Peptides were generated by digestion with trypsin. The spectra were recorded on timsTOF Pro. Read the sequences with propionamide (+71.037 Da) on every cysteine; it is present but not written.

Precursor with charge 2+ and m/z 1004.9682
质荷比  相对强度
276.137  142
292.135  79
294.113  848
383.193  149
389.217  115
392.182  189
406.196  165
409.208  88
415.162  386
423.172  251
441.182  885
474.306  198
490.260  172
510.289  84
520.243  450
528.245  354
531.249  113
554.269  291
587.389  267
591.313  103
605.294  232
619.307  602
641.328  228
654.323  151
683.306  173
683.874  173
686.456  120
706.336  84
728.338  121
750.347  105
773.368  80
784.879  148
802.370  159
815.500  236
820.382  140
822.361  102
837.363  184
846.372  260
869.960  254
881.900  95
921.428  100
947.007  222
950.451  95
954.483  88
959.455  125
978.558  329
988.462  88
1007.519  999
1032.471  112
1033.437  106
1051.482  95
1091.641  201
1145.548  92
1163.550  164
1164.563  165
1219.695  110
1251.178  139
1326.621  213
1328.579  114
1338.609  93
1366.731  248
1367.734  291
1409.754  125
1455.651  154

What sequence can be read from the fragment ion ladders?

The neutral mass calculated from the precursor m/z 1004.9682 and charge 2+ is 2007.922 Da.

In the y series, reading runs from the C-terminus and begins at water plus a proton (19.018):
y2 294.113: +275.095 = possibly C(+71.04) + T, or M(+15.99) + Q
y3 441.182: +147.069 = F
y4 554.269: +113.087 = L/I
y5 683.306: +129.037 = E
y6 846.372: +163.066 = Y
y7 959.455: +113.083 = L/I
Whole peptide (MH+) minus the last y ion: 1049.47 = a gap (residues unknown)

Series: b; read from: N-terminus; start: a proton (1.007):
b 392.182: +391.175 = a gap (residues unknown)
b 520.243: +128.061 = Q
b 619.307: +99.064 = V
b 706.336: +87.029 = S
b 820.382: +114.046 = N
b 921.428: +101.046 = T
b 1163.550: +242.122 = possibly E + L/I, or K + N
b 1326.621: +163.071 = Y
b 1455.651: +129.030 = E

b 921.428 plus y 959.455 differs from the neutral mass plus two protons by 129.05 = E

From these steps alone: <391.175>QVSNTELYELF<275.095>. Mass does not tell L from I, so L stands for either.

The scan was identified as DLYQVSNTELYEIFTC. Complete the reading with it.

DLY weighs 391.174, for the gap of 391.175.
TC[Propionamide] weighs 275.094, for the gap of 275.095.
Calculated mass 2007.914 Da; observed 2007.922 Da.

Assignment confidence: 99%
Marked peaks:
294.113 y2
392.182 b3
406.196 ELY internal
423.172 y3-H2O
441.182 y3
520.243 b4
554.269 y4
591.313 a5
619.307 b5
683.306 y5
706.336 b6
802.370 b7-H2O
820.382 b7
846.372 y6
921.428 b8
959.455 y7
1032.471 b9-H2O
1033.437 b9-NH3
1145.548 b10-H2O
1163.550 b10
1164.563 b10 13C
1326.621 b11
1455.651 b12